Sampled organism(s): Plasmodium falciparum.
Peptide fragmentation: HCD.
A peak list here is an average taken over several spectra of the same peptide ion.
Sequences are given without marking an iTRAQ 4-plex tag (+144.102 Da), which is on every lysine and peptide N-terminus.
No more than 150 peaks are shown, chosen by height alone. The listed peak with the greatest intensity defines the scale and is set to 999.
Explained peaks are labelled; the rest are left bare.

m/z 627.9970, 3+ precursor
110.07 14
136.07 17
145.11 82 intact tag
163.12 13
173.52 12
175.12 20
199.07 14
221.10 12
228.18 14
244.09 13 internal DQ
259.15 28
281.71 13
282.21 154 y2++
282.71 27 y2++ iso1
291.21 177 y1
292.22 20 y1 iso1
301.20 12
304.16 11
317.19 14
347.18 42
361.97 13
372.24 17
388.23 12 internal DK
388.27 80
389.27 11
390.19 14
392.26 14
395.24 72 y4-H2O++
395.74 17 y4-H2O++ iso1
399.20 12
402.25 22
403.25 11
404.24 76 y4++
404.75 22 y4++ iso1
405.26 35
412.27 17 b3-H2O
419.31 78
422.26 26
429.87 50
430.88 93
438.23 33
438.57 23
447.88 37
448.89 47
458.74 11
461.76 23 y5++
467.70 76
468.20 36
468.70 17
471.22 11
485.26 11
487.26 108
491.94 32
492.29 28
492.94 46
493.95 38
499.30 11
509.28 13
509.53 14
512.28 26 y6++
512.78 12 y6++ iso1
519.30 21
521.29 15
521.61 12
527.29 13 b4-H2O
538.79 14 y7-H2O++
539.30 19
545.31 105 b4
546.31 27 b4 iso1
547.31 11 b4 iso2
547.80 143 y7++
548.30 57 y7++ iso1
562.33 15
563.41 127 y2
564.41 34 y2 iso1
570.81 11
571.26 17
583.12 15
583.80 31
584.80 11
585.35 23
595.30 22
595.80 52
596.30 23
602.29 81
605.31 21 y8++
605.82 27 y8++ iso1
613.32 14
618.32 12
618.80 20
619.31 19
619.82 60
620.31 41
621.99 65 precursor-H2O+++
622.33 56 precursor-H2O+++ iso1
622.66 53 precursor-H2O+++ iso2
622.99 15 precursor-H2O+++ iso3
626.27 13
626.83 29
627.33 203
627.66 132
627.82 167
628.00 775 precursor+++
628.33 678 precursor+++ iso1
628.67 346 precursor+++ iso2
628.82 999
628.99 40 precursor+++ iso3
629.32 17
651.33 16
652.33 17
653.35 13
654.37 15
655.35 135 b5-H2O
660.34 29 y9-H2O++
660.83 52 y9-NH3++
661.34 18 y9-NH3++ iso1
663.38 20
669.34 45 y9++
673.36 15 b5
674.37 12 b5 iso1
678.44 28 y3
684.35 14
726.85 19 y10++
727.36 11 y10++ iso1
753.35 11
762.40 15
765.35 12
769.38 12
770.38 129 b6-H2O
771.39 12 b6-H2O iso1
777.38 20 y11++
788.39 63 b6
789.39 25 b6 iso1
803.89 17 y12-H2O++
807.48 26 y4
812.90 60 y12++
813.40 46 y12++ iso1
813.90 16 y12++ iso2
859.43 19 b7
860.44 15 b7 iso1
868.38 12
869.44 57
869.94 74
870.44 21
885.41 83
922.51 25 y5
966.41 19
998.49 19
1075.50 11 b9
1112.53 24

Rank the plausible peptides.
LATDQDATDEDKK
Confidence in the match: near certain, 99%

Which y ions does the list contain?
y1, y2, y3, y4, y5, y6, y7, y8, y9, y10, y11 and y12.

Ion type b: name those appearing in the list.
b4, b5, b6, b7 and b9.